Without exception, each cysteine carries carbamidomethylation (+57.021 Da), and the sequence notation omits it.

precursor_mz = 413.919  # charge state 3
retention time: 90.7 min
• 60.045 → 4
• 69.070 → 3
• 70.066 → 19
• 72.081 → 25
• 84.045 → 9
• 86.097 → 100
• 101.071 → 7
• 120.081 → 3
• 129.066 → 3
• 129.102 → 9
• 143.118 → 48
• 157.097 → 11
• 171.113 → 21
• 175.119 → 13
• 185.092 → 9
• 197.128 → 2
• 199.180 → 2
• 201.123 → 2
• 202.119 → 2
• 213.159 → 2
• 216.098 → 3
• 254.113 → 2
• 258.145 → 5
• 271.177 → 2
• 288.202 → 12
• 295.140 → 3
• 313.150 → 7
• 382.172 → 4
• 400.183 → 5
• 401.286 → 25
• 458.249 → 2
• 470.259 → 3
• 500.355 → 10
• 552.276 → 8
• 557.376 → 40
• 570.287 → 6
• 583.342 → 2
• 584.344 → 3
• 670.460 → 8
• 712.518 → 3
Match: GLSPSQIGVILR
Certainty: confident, 99%
Other contenders: n/a
Formula: C55H98N16O16; Intensity explained: 92%; Bond coverage: 8 of 11; Source protein: Small subunit ribosomal protein S13e (CNAG_01153, J9VKK2); Location: 44-55; Precursor neutral mass: 1238.735 Da; Stretches of unproven order: G1-L2, P4-Q6
Explained peaks:
  60.045 imm. S
  70.066 imm. P
  72.081 imm. V
  84.045 imm. Q-17
  86.097 imm. L/I
  101.071 imm. Q
  129.102 GV-28 internal
  143.118 a2
  157.097 GV internal
  171.113 b2
  175.119 y1
  185.092 SP internal
  201.123 LS internal
  213.159 VI internal
  216.098 SQ internal
  258.145 b3
  271.177 y2-17
  288.202 y2
  295.140 PSQ-18 internal
  313.150 PSQ internal
  400.183 SPSQ internal
  401.286 y3
  500.355 y4
  552.276 b6-18
  557.376 y5
  570.287 b6
  670.460 y6

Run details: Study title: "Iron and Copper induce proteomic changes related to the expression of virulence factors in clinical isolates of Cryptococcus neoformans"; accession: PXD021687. The biological material was derived from Cryptococcus neoformans VNI. Sample details: strain: clinical isolate 2807 (VNI); material: cytoplasmic protein extract of yeast cells; medium: minimal medium. The protein sample was treated with trypsin for digestion. Instrument: Q Exactive HF.